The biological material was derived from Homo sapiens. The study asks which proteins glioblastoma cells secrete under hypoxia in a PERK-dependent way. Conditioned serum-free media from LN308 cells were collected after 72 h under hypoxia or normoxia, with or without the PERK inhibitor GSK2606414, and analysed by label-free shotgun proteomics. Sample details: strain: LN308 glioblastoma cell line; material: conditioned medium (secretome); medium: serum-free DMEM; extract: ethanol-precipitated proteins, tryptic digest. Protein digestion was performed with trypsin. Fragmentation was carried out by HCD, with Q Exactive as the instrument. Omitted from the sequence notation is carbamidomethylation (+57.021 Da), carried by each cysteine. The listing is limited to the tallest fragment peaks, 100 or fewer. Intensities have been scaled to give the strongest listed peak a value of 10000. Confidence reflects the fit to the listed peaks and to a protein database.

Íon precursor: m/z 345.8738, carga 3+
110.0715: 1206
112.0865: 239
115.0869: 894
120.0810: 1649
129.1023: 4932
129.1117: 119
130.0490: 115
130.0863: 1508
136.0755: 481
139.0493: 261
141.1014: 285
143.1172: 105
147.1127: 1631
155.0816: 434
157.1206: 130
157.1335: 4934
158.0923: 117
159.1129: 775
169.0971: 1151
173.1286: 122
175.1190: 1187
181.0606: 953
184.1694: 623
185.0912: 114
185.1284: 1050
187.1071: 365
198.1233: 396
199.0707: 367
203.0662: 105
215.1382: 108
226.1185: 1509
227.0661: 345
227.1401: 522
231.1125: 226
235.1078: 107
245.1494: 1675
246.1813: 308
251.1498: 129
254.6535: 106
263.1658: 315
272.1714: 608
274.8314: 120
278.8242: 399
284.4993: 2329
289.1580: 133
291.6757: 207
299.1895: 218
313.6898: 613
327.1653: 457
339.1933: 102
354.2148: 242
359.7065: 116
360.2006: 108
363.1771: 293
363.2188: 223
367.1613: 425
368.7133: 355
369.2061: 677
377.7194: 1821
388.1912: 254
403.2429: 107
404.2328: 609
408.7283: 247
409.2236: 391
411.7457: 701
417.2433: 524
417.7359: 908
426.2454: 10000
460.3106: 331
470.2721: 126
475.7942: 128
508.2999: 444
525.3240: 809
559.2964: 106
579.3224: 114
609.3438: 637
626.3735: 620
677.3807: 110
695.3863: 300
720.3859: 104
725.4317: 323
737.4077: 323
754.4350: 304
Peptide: ALPQTPRPR
Reliability: very strong
Modifications: none
Formula: C45H78N16O12
Intensity explained: 53%
Cleavages seen: 6 of 8
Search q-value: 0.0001
Source protein: Serine/arginine repetitive matrix protein 2 (SRRM2, Q9UQ35)
Protein positions: 1488-1496
Taxon: Homo sapiens
Order taken from the database: A1-L2, P6-R7
Annotated peaks: 175.1190 y1, 272.1714 y2, 525.3240 y4, 263.1658 y4^2, 626.3735 y5, 313.6898 y5^2, 754.4350 y6, 377.7194 y6^2, 426.2454 y7^2, 284.4993 y7^3, 185.1284 b2, 158.0923 y1-NH3, 508.2999 y4-NH3, 254.6535 y4-NH3^2, 609.3438 y5-NH3, 737.4077 y6-NH3, 368.7133 y6-H2O^2, 369.2061 y6-NH3^2, 417.2433 y7-H2O^2, 417.7359 y7-NH3^2, 157.1335 a2, 198.1233 internal PQ-CO, 226.1185 internal PQ, 327.1653 internal PQT, 112.0865 imm(R-NH3), 129.1117 imm(R)